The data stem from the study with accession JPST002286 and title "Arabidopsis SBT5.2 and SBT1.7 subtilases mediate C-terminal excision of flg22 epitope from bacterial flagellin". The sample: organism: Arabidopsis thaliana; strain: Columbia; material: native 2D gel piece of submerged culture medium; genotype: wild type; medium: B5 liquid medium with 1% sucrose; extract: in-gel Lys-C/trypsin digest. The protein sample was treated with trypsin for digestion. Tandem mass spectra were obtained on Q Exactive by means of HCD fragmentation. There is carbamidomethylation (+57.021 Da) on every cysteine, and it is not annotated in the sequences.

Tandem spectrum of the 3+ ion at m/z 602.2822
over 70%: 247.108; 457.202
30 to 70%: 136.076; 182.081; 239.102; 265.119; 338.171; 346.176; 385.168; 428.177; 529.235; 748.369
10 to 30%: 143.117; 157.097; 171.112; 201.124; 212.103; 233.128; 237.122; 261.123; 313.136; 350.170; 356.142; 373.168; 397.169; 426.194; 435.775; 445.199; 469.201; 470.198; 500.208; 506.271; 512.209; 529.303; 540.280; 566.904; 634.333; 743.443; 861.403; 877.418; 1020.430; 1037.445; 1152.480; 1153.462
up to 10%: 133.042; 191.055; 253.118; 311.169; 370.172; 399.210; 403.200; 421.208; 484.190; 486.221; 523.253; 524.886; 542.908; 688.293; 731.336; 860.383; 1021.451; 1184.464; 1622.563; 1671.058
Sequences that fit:
#1 VATGPNLDCENQRPYA (confident)
Modifications: only the fixed ones | Elemental formula: C75H117N23O27S | Theoretical neutral mass: 1803.8210 Da | Mass error: +2.1 ppm | Matched intensity: 27% | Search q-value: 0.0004 | Neutral mass: 1803.825 Da | Order not shown by the fragments: V1-A2, T3-N6, Y15-A16
Ions assigned: 133.042: Imm-C(cam) | 136.076: Imm-Y | 143.117: a2 | 171.112: b2 | 253.118: y2 | 311.169: b4-H2O | 350.170: y3 | 370.172: internal TGPN | 399.210: internal NQR | 506.271: y4 | 523.253: b6-NH3 | 540.280: b6 | 634.333: y5 | 731.336: y6-NH3 | 748.369: y6 | 860.383: y7-NH3 | 877.418: y7 | 1020.430: y8-NH3 | 1037.445: y8 | 1152.480: y9